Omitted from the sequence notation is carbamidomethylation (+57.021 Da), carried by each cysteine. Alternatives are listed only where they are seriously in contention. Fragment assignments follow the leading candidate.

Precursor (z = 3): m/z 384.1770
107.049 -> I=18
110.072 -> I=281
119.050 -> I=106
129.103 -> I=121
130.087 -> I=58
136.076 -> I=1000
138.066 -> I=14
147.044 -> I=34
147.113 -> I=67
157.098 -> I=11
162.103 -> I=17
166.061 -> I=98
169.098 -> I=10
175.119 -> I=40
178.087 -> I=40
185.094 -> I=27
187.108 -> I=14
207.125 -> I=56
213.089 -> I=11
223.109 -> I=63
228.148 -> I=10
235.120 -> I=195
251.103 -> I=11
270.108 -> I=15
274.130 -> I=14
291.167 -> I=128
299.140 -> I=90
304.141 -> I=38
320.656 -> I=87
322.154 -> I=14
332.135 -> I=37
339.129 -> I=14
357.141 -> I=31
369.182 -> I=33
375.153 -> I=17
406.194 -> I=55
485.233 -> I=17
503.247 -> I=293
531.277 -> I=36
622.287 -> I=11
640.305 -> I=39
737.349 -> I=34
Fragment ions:
147.11 y1
291.17 y3
406.19 y4
503.25 y5
640.31 y6
320.66 y6++
369.18 y7++
129.10 y1-H2O
130.09 y1-NH3
485.23 y5-H2O
299.14 a2
157.10 int SP-CO
185.09 int SP
207.13 int PH-CO
213.09 int PD
223.11 int YS-CO
235.12 int PH
251.10 int YS
270.11 int PDG
304.14 int SPH-H2O
322.15 int SPH
357.14 int PDGS
110.07 Imm-H
136.08 Imm-Y
ID: YYSPHPDGSK (confidence 0.99)
Mods: none
Theoretical neutral mass: 1149.5091 Da
Backbone bonds with an ion: 6 of 9
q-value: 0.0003
Protein match: Pentafunctional AROM polypeptide (aro-1, Q8X071)
Taxon: Neurospora crassa
Neutral mass: 1149.509 Da

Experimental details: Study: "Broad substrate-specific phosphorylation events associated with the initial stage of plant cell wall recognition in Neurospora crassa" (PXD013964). Sample source (organism): Neurospora crassa. Conditions of this sample: strain: FGSC 2489; genotype: wild type; medium: Vogel's salts, pre-grown on 2% sucrose; treatment: cellobiose; dose: 0.5%; time: 2 minute. Enzyme: trypsin. MS/MS acquired on Q Exactive.